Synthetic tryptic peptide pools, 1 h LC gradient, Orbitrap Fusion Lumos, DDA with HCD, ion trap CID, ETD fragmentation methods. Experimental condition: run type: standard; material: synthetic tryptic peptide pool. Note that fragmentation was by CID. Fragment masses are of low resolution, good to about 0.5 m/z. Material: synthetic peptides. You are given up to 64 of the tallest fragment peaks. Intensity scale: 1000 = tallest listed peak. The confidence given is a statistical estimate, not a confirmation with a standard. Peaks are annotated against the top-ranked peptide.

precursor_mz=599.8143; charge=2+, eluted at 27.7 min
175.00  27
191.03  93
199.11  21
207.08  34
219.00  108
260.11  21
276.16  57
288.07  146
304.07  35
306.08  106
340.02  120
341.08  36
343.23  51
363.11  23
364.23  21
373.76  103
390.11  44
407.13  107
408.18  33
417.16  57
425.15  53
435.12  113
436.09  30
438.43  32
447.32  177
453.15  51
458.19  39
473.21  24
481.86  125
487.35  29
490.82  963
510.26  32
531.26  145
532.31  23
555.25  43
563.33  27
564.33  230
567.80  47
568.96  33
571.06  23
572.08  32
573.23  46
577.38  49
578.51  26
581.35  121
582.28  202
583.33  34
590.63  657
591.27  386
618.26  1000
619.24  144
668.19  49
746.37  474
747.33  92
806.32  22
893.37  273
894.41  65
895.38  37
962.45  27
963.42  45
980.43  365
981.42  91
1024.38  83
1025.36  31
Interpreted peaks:
- 175.00: y1
- 304.07: y2
- 417.16: y3
- 531.26: y4
- 618.26: y5
- 746.37: y6
- 373.76: y6(2+)
- 893.37: y7
- 447.32: y7(2+)
- 980.43: y8
- 490.82: y8(2+)
- 219.00: b2
- 306.08: b3
- 453.15: b4
- 581.35: b5
- 668.19: b6
- 895.38: b8
- 1024.38: b9
- 962.45: y8-18
- 963.42: y8-17
- 481.86: y8-18(2+)
- 288.07: b3-18
- 435.12: b4-18
- 563.33: b5-18
- 191.03: a2
- 425.15: a4
- 564.33: y9(2+) or b5-17
- 590.63: precursor-18(2+)
- 532.31: y4 iso1
- 619.24: y5 iso1
- 747.33: y6 iso1
- 894.41: y7 iso1
- 981.42: y8 iso1
- 1025.36: b9 iso1
Possible peptides:
- AFSFKSNLER: 99%
Mods: none
Molecular formula: C54H83N15O16
Calculated monoisotopic mass: 1197.6142 Da
Precursor mass error: -0.1 ppm
Matched intensity: 78%